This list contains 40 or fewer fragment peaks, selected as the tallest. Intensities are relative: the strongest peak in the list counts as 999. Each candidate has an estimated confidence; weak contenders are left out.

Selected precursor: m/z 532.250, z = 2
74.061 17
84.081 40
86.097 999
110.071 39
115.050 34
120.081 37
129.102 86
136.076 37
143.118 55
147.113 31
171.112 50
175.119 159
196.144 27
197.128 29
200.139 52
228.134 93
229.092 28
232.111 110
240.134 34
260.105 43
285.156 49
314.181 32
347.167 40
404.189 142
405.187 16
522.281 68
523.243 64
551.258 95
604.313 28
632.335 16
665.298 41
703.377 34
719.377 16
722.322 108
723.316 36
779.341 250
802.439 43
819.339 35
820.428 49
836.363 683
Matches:
- GGIGGGNFGGDR (99%)
Mods: none
Calculated monoisotopic mass: 1062.4843 Da
Share of listed intensity explained: 78%
Bonds covered: 9 of 11
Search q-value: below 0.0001
Measured neutral mass: 1062.485 Da
Order not fixed by the main ion series: G10-D11
Assigned peaks: y(1) = 175.119, y(3) = 347.167, y(4) = 404.189, y(5) = 551.258, y(6) = 665.298, y(7) = 722.322, y(8) = 779.341, y(9) = 836.363, b(2) = 115.050, b(3) = 228.134, b(4) = 285.156, y(9)-NH3 = 819.339, a(3) = 200.139, p-H2O++ = 523.243, internal-GI-CO = 143.118, internal-GI = 171.112, internal-GGN = 229.092, immonium L/I = 86.097, immonium F = 120.081

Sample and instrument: This one is from Nasonia vitripennis. Digested with trypsin. The peptides were measured on Q Exactive HF.